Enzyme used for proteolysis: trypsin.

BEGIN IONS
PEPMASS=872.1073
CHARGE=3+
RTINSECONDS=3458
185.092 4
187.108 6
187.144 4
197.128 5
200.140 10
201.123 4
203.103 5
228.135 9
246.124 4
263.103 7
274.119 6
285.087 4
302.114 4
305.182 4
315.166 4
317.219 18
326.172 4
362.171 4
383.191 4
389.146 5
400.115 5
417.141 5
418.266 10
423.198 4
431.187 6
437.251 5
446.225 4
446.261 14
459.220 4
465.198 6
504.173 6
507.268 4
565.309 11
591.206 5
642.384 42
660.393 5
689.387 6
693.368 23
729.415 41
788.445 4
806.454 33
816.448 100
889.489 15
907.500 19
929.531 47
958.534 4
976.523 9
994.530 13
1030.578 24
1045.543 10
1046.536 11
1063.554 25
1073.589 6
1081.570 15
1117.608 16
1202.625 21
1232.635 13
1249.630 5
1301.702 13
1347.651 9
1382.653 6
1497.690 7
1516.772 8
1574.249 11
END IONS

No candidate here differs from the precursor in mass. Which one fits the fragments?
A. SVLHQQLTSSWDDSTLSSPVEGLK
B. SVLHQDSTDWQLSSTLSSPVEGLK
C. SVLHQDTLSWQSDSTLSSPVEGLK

A
b and y ions matched in the spectrum: 19 for A, 12 for B and 14 for C.

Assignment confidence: firm, 99%
Assigned peaks: y8 at 816.448; y9 at 929.531; y6 at 642.384; y7 at 729.415; b7 at 806.454; b10-H2O at 1063.554; y10 at 1030.578; b6 at 693.368; b8 at 907.500; y3 at 317.219; y11 at 1117.608; b10 at 1081.570; b8-H2O at 889.489; y4 at 446.261; y12 at 1232.635; b9 at 994.530; b5 at 565.309; y13 at 1347.651; b9-H2O at 976.523; b13 at 1497.690; b2 at 187.108; SW internal at 274.119; SWDD internal at 504.173; WDD internal at 417.141; b4 at 437.251; PV internal at 197.128; SWD internal at 389.146; b11-H2O at 1249.630; b7-H2O at 788.445; WD internal at 302.114; PVEG internal at 383.191; LS internal at 201.123; LHQQ internal at 507.268; SW-CO internal at 246.124; SP internal at 185.092; PVE internal at 326.172
Further peaks fit a co-eluting peptide: TTFDVVTQSGTVHC[Carbamidomethyl]AQSVQTIPEERPVFHTVNVGVDLTGK, charge 5, m/z 871.64; its peaks: b2 at 203.103; y3 at 305.182; y4 at 418.266; b4 at 465.198; y7 at 689.387